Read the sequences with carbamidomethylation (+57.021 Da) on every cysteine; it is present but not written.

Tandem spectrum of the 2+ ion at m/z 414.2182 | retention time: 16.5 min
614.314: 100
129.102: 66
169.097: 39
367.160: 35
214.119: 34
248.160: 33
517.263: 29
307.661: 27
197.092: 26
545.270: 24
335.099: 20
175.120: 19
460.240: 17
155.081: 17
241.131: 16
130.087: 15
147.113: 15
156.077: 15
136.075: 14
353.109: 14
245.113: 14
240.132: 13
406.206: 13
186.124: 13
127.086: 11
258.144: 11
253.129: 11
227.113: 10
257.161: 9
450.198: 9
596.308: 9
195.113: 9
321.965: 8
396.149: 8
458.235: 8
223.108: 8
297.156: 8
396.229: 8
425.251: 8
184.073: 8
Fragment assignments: 127.086: internal PG-CO; 129.102: y1-H2O; 130.087: y1-NH3; 147.113: y1; 155.081: internal PG; 186.124: a2; 197.092: b2-NH3; 214.119: b2; 248.160: y2; 307.661: y6 2+; 367.160: internal PGPD; 460.240: y4; 517.263: y5; 596.308: y6-H2O; 614.314: y6
Putative IDs:
1. VNPGPDTK	almost certain
Formula: C35H58N10O13
Monoisotopic mass: 826.4185 Da
Intensity explained: 58%
Cleavages seen: 5 of 7
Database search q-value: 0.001
From protein: Beta-crystallin B1 (CRYBB1, P53674)
Protein's organism: Homo sapiens
Precursor neutral mass: 826.422 Da

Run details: In terms of species, the sample is from Homo sapiens. Conditions of this sample: material: lens fiber cells; extract: urea-insoluble fraction; lens region: cortex. The sample was digested using trypsin. Instrument: Q Exactive (fragmentation by HCD).